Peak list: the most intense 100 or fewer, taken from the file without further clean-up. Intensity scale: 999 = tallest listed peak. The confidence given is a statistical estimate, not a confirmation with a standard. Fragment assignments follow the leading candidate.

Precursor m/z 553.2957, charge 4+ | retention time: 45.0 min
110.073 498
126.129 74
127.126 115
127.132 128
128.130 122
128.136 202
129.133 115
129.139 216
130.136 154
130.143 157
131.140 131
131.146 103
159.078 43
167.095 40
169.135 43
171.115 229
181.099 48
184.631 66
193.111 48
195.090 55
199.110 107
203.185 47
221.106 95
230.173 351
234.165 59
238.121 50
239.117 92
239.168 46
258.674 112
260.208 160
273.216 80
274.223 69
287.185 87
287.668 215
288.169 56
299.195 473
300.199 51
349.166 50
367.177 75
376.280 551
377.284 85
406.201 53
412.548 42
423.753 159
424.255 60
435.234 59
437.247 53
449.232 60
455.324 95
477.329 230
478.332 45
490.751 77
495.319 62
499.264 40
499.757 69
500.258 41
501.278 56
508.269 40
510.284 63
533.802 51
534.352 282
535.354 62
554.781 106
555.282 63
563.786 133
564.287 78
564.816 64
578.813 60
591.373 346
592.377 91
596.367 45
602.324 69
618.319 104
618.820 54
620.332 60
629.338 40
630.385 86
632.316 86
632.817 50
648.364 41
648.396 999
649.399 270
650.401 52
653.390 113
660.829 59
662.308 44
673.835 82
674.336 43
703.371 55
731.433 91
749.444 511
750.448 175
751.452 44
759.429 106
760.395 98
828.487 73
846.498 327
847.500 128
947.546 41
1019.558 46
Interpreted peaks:
Imm-H: 110.073
tag reporter: 126.129
tag reporter: 127.126
tag reporter: 127.132
tag reporter: 128.130
tag reporter: 128.136
tag reporter: 129.133
tag reporter: 129.139
tag reporter: 130.136
tag reporter: 130.143
tag reporter: 131.140
tag reporter: 131.146
int TG: 159.078
int GH-CO: 167.095
int TP-CO: 171.115
int TP-H2O: 181.099
int GH: 195.090
int TP: 199.110
int HT-H2O: 221.106
whole tag: 230.173
int HT: 239.117
y2(2+): 239.168
y3-H2O(2+): 258.674
y4-H2O(2+): 287.185
int HTQ-H2O: 349.166
int HTQ: 367.177
y1: 376.280
y1 13C: 377.284
y7(2+): 423.753
y7(2+) 13C: 424.255
b6(2+): 449.232
y2: 477.329
y2 13C: 478.332
b7-H2O(2+): 490.751
b7(2+): 499.757
b7(2+) 13C: 500.258
y9-H2O(2+): 533.802
y3: 534.352
y3 13C: 535.354
b8(2+): 563.786
b8(2+) 13C: 564.287
y4: 591.373
y4 13C: 592.377
b3: 602.324
y5-H2O: 630.385
b9(2+): 632.316
b9(2+) 13C: 632.817
y5: 648.396
y5 13C: 649.399
y5 13C2: 650.401
b10-H2O(2+): 673.835
b10-H2O(2+) 13C: 674.336
b4: 703.371
y6-H2O: 731.433
y6: 749.444
y6 13C: 750.448
y6 13C2: 751.452
b5: 760.395
y7-H2O: 828.487
y7: 846.498
y7 13C: 847.500
y8: 947.546
Hits:
1. [+229.1629]-C[+57.0215]P[+15.9949]VTGHTQHTPTGGGTK[+229.1629] (75%)
Measured neutral mass: 2209.154 Da

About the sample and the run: Derived from Desulfitobacterium hafniense DCB-2. Recorded for this sample: strain: DCB-2; material: cells; extract: OFF-Gel peptide fraction; fraction: 12. The digest was prepared with trypsin. Instrument and fragmentation method: Orbitrap Fusion Lumos, HCD.